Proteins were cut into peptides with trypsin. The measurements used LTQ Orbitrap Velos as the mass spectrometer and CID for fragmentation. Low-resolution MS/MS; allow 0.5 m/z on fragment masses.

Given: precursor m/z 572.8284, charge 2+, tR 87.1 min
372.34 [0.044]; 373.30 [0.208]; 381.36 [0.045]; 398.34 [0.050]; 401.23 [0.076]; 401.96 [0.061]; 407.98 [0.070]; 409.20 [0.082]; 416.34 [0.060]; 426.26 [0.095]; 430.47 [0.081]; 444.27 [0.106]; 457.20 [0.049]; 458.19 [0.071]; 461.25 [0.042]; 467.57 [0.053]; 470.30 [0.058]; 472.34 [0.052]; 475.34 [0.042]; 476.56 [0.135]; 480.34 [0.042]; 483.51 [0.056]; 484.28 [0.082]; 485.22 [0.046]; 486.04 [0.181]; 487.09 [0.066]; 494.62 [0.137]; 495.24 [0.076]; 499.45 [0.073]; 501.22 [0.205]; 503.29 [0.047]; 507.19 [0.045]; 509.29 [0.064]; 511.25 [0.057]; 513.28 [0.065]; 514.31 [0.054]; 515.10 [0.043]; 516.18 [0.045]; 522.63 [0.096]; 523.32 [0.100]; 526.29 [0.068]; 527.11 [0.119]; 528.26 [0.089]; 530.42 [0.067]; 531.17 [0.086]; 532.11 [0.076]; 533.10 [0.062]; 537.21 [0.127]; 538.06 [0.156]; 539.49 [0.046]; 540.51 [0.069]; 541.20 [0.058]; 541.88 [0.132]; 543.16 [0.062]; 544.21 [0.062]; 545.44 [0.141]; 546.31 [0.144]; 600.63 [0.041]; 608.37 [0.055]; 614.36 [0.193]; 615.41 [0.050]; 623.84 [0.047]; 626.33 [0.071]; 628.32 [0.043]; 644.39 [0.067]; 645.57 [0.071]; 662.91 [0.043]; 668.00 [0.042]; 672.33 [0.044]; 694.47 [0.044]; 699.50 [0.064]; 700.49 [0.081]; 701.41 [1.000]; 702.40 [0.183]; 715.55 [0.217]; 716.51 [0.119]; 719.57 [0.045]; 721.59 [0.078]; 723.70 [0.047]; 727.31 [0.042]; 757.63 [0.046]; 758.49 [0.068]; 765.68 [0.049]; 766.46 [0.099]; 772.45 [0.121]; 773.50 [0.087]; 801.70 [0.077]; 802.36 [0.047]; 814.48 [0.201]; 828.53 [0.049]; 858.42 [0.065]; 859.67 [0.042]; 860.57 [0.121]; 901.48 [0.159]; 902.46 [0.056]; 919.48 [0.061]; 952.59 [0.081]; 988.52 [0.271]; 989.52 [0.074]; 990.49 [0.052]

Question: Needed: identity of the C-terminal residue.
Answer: Lysine, symbol K.

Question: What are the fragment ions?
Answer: {"y6": 701.41, "y9": 988.52, "y3": 373.30, "y4": 501.22, "y7": 814.48, "y5": 614.36, "y6 M+1": 702.40, "y8 or b9-18": 901.48, "b8": 772.45, "b5": 444.27, "b5-18": 426.26, "b6": 531.17, "y4-17": 484.28, "y9 M+1": 989.52, "b7-18": 626.33, "b7": 644.39, "b6-18": 513.28, "b9": 919.48, "y5 M+1": 615.41}

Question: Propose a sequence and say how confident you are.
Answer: GVSSLSIQFAK(+8.01) (prob. 0.99)